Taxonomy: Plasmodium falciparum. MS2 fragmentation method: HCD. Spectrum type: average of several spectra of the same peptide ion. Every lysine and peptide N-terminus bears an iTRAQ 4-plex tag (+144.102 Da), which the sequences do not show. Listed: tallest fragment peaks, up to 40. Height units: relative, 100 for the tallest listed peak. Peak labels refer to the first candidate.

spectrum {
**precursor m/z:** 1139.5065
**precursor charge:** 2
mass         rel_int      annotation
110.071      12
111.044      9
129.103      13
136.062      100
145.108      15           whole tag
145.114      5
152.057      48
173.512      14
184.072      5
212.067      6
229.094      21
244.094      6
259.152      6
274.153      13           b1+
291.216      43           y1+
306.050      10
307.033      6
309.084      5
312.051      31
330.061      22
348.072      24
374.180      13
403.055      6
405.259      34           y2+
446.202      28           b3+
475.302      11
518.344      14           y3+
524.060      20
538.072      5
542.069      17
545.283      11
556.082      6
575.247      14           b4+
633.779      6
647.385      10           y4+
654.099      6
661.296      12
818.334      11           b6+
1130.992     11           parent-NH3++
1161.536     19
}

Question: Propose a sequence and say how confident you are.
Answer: EGDEENNNNNNNEEINK (prob. 0.99)

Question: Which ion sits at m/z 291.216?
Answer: The peak at m/z 291.216 is the ion y1+, which here means the last residue (K), charge 1+.